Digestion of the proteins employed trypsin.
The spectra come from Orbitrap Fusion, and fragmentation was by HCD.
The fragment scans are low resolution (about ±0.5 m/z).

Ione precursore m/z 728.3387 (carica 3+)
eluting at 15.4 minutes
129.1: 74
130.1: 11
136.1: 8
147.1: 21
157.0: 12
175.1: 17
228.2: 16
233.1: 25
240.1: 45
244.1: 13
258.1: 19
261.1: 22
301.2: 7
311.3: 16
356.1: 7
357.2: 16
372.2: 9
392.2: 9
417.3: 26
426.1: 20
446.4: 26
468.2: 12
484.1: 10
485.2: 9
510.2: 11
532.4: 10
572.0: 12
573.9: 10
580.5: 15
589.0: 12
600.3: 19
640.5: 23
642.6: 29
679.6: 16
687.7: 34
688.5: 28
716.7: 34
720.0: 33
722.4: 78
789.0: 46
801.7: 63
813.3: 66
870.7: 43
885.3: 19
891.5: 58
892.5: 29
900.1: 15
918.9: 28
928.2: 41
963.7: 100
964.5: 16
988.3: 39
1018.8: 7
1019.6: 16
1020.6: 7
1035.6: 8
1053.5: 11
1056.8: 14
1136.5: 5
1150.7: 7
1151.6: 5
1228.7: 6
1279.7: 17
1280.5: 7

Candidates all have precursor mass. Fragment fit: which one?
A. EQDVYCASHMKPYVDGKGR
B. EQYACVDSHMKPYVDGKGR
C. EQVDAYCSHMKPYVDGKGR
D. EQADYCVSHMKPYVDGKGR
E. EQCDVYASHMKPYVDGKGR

(D)
Matching the b and y ions to the spectrum gives 11 for A, 11 for B, 12 for C, 14 for D and 11 for E.

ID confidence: 0.99
Fragment assignments: imm Y 136.1, y1 175.1, b2-H2O 240.1, b2 258.1, a3 301.2, b3-H2O 311.3, y4 417.3, y8(2+) 446.4, y9(2+) 510.2, y5 532.4, b10-H2O(2+) 573.9, y12(2+) 687.7, p-H2O(3+) 722.4, y14(2+) 789.0, y15(2+) 870.7, y8 891.5, y8 iso1 892.5, y16-H2O(2+) 918.9, y16(2+) 928.2, y17(2+) 963.7, y9 1019.6, y9 iso1 1020.6, a10 1136.5, y10 1150.7, y10 iso1 1151.6